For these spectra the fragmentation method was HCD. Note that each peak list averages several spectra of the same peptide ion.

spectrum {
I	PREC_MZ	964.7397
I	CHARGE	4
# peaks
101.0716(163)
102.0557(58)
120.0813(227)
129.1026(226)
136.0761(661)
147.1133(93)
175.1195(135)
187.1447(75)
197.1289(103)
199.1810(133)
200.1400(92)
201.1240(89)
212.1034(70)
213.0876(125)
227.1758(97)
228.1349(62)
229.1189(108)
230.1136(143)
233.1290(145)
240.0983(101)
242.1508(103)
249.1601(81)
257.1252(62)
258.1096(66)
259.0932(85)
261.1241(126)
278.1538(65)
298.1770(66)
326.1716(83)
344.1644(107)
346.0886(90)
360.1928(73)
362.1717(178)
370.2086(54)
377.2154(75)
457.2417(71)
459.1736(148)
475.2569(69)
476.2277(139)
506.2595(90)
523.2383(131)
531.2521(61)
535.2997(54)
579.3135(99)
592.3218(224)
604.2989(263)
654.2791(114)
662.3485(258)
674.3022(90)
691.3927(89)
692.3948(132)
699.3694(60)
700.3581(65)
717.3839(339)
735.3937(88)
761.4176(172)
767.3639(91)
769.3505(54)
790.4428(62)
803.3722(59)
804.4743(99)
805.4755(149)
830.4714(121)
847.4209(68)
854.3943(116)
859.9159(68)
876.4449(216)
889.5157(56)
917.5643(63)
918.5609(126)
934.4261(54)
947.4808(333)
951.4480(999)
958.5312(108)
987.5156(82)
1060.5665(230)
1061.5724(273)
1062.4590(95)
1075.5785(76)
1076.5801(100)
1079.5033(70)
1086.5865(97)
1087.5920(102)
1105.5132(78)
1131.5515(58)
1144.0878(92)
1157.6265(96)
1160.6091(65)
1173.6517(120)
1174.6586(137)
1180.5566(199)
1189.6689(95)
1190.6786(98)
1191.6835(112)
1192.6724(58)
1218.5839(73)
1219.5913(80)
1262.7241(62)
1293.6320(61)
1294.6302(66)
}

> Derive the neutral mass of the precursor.
Take the m/z, subtract 1.00728, multiply what remains by 4, and you get 3854.930 Da.

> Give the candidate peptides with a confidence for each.
PYTIEILQQALTFANEKNPDLYLTQPSLMNMMK
Reliability: very high, 99%

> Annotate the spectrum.
101.0716 is Imm-Q; 102.0557 is Imm-E; 120.0813 is Imm-F; 129.1026 is y1-H2O; 136.0761 is Imm-Y; 147.1133 is y1; 199.1810 is internal IL-CO; 201.1240 is internal SL; 212.1034 is internal NP; 213.0876 is internal PD; 227.1758 is internal IL; 229.1189 is internal DL; 230.1136 is internal TQ; 233.1290 is a2; 242.1508 is internal LQ; 257.1252 is internal QQ; 261.1241 is b2; 278.1538 is y2; 298.1770 is internal PSL; 326.1716 is internal PDL; 344.1644 is b3-H2O; 362.1717 is b3; 370.2086 is internal LQQ; 457.2417 is b4-H2O; 475.2569 is b4; 476.2277 is y8 2+; 506.2595 is internal YLTQ; 523.2383 is y4; 531.2521 is y9-H2O 2+; 604.2989 is b5; 654.2791 is y5; 674.3022 is internal PSLMNM; 699.3694 is b6-H2O; 717.3839 is b6; 767.3639 is y6; 830.4714 is b7; 854.3943 is y7; 934.4261 is y8-NH3; 951.4480 is y8; 958.5312 is b8; 1079.5033 is y9; 1086.5865 is b9; 1087.5920 is b9 isotope; 1144.0878 is b20 2+; 1157.6265 is b10; 1180.5566 is y10; 1293.6320 is y11; 1294.6302 is y11 isotope